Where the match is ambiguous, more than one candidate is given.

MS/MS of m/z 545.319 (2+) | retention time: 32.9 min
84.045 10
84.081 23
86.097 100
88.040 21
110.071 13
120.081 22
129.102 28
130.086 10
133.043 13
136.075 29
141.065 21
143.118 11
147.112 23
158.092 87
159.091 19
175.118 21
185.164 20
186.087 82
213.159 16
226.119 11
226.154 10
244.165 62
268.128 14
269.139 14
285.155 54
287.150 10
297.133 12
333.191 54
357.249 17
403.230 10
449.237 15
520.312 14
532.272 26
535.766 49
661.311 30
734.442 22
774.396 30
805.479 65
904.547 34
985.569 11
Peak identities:
* 84.081 = immonium K-NH3
* 86.097 = immonium L/I
* 129.102 = y(1)-H2O
* 130.086 = y(1)-NH3
* 136.075 = immonium Y
* 147.112 = y(1)
* 158.092 = a(2)
* 186.087 = b(2)
* 226.154 = y(2)-H2O
* 244.165 = y(2)
* 268.128 = b(3)-NH3
* 285.155 = b(3)
* 357.249 = y(3)
* 449.237 = ATLY internal
* 520.312 = y(4)
* 734.442 = y(6)
* 805.479 = y(7)
* 904.547 = y(8)
First choice: NAVATLYLPK
P(correct): 99%
Mods: none | Molecular formula: C51H84N12O14 | Intensity explained: 61% | Cleavages seen: 7 of 9 | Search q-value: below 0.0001 | Source protein: Apolipophorin (NEZAVI_LOCUS2652, A0A9P0E3J0) | Position in protein: 1461-1470 | Organism: Nezara viridula | Neutral mass: 1088.623 Da | Residues whose order the peaks leave open: N1-A2, T5-L6
Probably co-isolated: QWLEEIDR (2+, m/z 544.77): y(1) 175.118, y(3) 403.230, y(4) 532.272, y(5) 661.311, y(6) 774.396

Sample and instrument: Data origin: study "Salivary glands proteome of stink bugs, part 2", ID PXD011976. The biological source of the sample is Nezara viridula. Experimental condition: material: salivary glands; sex and stage: mature female; extract: soluble protein extract, trypsin digest. Digestion: trypsin. Acquisition was done on Q Exactive Plus.